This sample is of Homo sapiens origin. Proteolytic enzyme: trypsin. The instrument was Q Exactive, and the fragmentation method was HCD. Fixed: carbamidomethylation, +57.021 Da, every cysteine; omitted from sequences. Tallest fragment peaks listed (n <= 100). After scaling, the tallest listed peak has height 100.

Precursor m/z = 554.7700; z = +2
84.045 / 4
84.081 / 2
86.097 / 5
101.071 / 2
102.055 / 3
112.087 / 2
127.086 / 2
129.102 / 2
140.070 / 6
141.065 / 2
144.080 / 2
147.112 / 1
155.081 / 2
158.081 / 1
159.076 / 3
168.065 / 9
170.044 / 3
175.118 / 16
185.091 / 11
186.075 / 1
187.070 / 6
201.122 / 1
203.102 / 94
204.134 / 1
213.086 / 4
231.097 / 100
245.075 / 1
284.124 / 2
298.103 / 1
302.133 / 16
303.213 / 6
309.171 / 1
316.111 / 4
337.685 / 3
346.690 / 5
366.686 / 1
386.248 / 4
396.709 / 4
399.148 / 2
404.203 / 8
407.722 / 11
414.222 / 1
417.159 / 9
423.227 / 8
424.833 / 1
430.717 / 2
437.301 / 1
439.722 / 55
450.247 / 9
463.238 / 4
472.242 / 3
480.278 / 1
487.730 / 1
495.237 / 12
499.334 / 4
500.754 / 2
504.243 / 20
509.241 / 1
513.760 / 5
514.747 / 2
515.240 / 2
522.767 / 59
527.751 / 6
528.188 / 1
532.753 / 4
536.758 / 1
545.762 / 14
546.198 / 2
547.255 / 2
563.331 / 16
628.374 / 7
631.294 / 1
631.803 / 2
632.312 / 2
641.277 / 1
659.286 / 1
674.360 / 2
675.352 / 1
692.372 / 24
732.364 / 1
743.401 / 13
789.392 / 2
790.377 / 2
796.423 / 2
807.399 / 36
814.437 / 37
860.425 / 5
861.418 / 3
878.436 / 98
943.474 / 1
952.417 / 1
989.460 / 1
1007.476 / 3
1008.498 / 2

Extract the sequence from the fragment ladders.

The precursor has m/z 554.7700 and charge 2+, which gives a neutral mass of 1107.525 Da.

Stepping through the y ions from the C-terminus, beginning from water plus a proton (19.018):
y1 175.118: +156.100 = R
y2 303.213: +128.095 = K
y3 450.247: +147.034 = M(+15.99)
y4 563.331: +113.084 = L/I
y5 692.372: +129.041 = E
y6 807.399: +115.027 = D
y7 878.436: +71.037 = A
y8 1007.476: +129.040 = E
Subtracting the last y ion from MH+: 101.06 = T

b series, reading in from the N-terminus, initial value a proton (1.007):
b2 231.097: +230.090 = a gap, perhaps E + T, or M + V
b3 302.133: +71.036 = A
b4 417.159: +115.026 = D
b5 546.198: +129.039 = E
b6 659.286: +113.088 = L/I
Whole peptide (MH+, less water) minus the last b ion: 431.24 = a stretch of undetermined residues

With a calculated mass of 1107.523 Da, TEADELM(+15.99)KR is the matched peptide. Caveat: nothing in these steps tells L from I.

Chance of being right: 99%
Identified fragments:
b2 231.097
y7 878.436
a2 203.102
parent-64^2 522.767
y7^2 439.722
y7-64 814.437
y6 807.399
y5 692.372
y8^2 504.243
b3 302.133
y1 175.118
y4 563.331
parent-18^2 545.762
y6-64 743.401
y8-18^2 495.237
y7-64^2 407.722
y3 450.247
b4 417.159
y6^2 404.203
y5-64 628.374
AD internal 187.070
y2 303.213
imm L/I 86.097
y7-18 860.425
y5^2 346.690
y4-64 499.334
EAD internal 316.111
b2-18 213.086
imm E-18 84.045
y3-64 386.248
y8-64^2 472.242
imm E 102.055
y8 1007.476
AD-28 internal 159.076
y5-18^2 337.685
b3-18 284.124
imm K-17 84.081
y7-18^2 430.717
b4-18 399.148
imm R-17 112.087
b5 546.198
y6-18 789.392
y5-18 674.360
y6-17 790.377
y8-64 943.474
y8-18 989.460
b6 659.286
b5-18 528.188
a6 631.294
y5-17 675.352
EAD-18 internal 298.103
b6-18 641.277
DE internal 245.075